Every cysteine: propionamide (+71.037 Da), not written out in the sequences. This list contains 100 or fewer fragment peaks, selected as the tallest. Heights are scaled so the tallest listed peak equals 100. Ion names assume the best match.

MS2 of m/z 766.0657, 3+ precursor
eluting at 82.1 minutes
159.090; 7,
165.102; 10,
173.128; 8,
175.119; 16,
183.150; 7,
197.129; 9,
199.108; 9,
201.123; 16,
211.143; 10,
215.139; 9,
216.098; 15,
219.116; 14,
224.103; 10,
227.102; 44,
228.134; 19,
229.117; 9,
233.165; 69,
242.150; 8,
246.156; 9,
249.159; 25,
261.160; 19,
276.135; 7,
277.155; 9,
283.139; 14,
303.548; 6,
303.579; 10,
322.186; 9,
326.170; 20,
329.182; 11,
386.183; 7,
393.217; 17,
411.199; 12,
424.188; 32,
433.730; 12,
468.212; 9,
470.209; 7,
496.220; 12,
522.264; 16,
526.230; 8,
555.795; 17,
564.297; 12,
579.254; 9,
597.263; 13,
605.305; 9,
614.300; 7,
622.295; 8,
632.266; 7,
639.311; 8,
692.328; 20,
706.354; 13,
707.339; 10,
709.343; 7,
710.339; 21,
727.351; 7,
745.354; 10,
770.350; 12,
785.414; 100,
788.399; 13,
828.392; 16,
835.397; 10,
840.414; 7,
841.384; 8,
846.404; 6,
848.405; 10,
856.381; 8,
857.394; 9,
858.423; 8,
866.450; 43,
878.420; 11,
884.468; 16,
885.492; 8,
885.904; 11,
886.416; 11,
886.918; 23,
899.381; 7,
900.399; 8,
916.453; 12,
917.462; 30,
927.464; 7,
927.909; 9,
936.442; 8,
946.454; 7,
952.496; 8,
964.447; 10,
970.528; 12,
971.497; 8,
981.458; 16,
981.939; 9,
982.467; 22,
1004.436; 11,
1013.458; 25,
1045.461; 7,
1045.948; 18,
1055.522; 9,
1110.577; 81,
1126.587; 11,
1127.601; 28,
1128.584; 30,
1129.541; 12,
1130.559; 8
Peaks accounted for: 785.414 [y7], 393.217 [y7++], 1110.577 [y10], 555.795 [y10++], 216.098 [b2], 329.182 [b3], 632.266 [b6], 745.354 [b7], 846.404 [b8], 727.351 [b7-H2O], 828.392 [b8-H2O], 927.464 [b9-H2O], 1055.522 [b10-H2O], 283.139 [int(PAN)], 326.170 [int(PEV)], 639.311 [int(PANENI)]
Possible sequences:
* TNLDGMITVQLPEVPANENIK (high, 90%)
Modified residues: none
Precursor mass error: -1.2 ppm
Backbone bonds with an ion: 7 of 20
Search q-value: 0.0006
Protein: Receptor-type tyrosine-protein phosphatase delta (PTPRD, A0A3Q1LUB1)
Protein positions: 1118-1138
Neutral mass: 2295.175 Da
Order not fixed by the main ion series: T1-N2, D4-M6, V9-L11, P12-V14, P15-K21

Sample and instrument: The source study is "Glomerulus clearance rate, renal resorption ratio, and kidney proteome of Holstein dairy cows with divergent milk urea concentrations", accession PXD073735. Material from Bos taurus was analysed. Peptides were generated by digestion with trypsin. The experiment used Q Exactive HF as its mass spectrometer.